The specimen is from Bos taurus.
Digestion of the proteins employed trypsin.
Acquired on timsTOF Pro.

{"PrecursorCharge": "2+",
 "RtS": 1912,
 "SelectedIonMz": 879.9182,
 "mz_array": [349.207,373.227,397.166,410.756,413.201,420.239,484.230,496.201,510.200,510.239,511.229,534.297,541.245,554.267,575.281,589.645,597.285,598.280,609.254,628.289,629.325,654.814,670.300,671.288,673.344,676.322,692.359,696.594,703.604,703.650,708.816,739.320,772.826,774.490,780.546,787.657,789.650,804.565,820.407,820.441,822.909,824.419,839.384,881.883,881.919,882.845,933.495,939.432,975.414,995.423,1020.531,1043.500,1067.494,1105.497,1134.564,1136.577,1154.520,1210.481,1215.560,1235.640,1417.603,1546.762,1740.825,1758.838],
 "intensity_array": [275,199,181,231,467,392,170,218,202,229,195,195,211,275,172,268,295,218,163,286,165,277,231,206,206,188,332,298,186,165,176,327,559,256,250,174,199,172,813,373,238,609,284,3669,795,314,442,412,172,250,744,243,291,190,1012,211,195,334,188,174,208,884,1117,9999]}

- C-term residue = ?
  Lysine, i.e. K.

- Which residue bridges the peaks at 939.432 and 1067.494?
  Spacing 128.062 -> glutamine (Q), residue mass 128.059.

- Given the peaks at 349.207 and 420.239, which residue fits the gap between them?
  A gap of 71.032 fits alanine (A), residue mass 71.037.

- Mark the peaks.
  349.207 y(3) +TTK
420.239 y(4) +A
534.297 y(5) +N
692.359 y(7) +SA
820.407 y(8) +Q
933.495 y(9) +I
1020.531 y(10) +S
1134.564 y(11) +N
1546.762 y(15)
397.166 b(4)
739.320 b(7) +EVN
939.432 b(9) +SI
1067.494 b(10) +Q
1154.520 b(11) +S
673.344 y(13)-NH3^2
1758.838 p
413.201 internal PSEV

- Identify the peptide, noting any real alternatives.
  DPPSEVNSIQSANATTK 99%

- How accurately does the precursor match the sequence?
  The m/z should be 879.9289 in theory, so the error is -12.1 ppm.

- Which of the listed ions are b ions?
  b4, b7, b9, b10 and b11.